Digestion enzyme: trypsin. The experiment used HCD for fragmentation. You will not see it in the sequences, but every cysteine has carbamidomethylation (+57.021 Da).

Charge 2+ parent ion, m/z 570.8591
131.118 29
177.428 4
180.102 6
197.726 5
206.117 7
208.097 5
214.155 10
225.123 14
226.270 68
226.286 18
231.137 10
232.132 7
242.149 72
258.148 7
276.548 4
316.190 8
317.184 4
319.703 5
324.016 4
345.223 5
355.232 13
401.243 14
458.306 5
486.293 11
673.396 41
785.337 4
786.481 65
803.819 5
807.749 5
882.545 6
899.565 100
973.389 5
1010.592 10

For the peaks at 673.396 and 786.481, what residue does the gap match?
A residue mass of 113.084, that of leucine or isoleucine (L/I), matches the observed gap of 113.085.

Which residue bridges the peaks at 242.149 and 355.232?
The separation is 113.083, consistent with leucine or isoleucine (L/I) at residue mass 113.084.

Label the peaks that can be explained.
a2 at 214.16 | b2-NH3 at 225.12 | b2 at 242.15 | y3 at 345.22 | b3 at 355.23 | y4 at 458.31 | y6 at 673.40 | y7 at 786.48 | y8-NH3 at 882.55 | y8 at 899.57 | y9-NH3 at 1010.59

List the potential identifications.
1. LQIITNLLGR, almost certain